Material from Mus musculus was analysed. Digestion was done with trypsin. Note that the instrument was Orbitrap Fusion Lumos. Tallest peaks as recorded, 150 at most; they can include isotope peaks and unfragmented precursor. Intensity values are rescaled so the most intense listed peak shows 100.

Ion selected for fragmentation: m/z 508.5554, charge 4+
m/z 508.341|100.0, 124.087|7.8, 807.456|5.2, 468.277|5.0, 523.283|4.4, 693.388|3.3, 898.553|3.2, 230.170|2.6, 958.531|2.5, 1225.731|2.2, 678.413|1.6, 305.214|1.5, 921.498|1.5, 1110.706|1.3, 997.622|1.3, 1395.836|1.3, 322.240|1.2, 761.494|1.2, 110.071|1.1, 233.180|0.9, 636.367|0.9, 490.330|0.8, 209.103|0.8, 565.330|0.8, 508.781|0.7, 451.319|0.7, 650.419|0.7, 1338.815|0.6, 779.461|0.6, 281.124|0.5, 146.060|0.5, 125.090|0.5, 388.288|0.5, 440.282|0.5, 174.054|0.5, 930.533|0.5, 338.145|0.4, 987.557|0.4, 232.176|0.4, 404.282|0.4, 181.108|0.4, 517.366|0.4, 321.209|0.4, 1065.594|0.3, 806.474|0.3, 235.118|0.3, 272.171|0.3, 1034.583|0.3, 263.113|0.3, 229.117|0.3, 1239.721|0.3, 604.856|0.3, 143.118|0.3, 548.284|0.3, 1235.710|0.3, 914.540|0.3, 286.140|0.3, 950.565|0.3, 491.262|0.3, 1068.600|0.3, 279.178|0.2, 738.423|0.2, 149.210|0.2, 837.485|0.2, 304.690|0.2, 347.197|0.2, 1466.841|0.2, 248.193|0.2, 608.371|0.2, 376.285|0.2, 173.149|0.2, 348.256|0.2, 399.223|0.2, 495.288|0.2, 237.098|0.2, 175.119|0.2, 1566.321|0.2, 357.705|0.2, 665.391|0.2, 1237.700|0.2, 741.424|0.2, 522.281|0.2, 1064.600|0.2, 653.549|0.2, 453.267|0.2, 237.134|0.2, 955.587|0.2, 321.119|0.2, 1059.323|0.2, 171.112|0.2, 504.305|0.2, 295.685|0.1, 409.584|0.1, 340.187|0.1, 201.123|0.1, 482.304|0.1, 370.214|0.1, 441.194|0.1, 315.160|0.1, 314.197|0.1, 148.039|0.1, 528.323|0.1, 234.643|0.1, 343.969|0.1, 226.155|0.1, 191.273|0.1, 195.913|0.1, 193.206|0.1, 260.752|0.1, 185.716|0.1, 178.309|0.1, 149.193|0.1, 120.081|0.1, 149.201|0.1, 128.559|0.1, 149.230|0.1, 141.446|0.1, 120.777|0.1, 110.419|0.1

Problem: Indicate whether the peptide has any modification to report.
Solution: Yes. Reportable: a TMTpro tag on the N-terminus, dioxidation on W1 and a TMTpro tag on K10.

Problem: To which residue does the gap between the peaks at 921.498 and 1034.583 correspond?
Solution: The residue mass of leucine or isoleucine (L/I) is 113.084, which matches the gap of 113.085.

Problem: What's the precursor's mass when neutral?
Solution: 2030.192 Da, i.e. (m/z − 1.00728) × 4.

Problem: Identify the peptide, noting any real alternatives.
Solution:
- (+304.21)-W(+31.99)IGLDLVHGK(+304.21)PR	very likely

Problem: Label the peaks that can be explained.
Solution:
175.119	y1 +R
272.171	y2 +P
761.494	y4 +GK(+304.21)
898.553	y5 +H
997.622	y6 +V
1110.706	y7 +L
1225.731	y8 +D
1338.815	y9 +L
1395.836	y10 +G
523.283	b1 +(+304.21)-W(+31.99)
636.367	b2 +I
693.388	b3 +G
806.474	b4 +L
921.498	b5 +D
1034.583	b6 +L
604.856	y8-NH3++
495.288	a1
608.371	a2
665.391	a3
286.140	internal GLD
399.223	internal IGLD
110.071	immonium H
305.214	tag ion

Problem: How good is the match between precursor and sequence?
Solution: We calculate m/z 508.5553, so the error is +0.1 ppm.

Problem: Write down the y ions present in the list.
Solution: y1, y2, y4, y5, y6, y7, y8, y9 and y10.

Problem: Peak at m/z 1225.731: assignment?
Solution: At m/z 1225.731 the ion is y8, which denotes the last 8 residues (DLVHGKPR), charge 1+.

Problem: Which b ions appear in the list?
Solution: b1, b2, b3, b4, b5 and b6.